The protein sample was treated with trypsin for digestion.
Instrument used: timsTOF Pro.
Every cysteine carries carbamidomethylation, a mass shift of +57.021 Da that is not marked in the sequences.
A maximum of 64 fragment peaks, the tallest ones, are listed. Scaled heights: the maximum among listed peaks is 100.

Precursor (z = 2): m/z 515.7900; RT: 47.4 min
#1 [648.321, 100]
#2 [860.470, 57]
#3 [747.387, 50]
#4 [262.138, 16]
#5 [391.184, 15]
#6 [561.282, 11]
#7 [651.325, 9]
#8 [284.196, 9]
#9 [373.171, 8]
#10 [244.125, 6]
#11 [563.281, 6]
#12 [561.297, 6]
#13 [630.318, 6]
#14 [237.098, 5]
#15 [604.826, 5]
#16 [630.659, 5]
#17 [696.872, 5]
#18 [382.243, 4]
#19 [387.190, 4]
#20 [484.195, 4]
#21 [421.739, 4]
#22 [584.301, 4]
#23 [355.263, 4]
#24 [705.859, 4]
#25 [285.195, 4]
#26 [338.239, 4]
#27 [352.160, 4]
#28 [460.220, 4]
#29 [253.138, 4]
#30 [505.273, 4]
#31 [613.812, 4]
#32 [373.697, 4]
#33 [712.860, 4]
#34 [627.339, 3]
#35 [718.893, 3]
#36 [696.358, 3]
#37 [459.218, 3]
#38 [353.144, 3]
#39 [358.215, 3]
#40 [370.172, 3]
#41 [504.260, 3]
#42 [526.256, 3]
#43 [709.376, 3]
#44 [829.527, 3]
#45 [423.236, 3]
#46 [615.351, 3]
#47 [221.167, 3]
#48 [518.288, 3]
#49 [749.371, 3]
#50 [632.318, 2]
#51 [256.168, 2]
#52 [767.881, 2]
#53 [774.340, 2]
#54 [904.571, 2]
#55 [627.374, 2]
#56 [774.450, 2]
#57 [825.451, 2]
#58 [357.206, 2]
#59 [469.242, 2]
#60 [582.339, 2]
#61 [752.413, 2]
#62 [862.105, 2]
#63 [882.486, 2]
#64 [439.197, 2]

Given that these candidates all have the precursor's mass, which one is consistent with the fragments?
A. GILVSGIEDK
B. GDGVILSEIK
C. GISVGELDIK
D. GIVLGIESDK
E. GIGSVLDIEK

GILVSGIEDK, option A.

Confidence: very strong, 99%
Fragment matches: 244.13 [y2-H2O], 262.14 [y2], 284.20 [b3], 373.17 [y3-H2O], 391.18 [y3], 421.74 [y8-H2O++], 504.26 [y4], 561.28 [y5], 630.32 [y6-H2O], 648.32 [y6], 747.39 [y7], 860.47 [y8]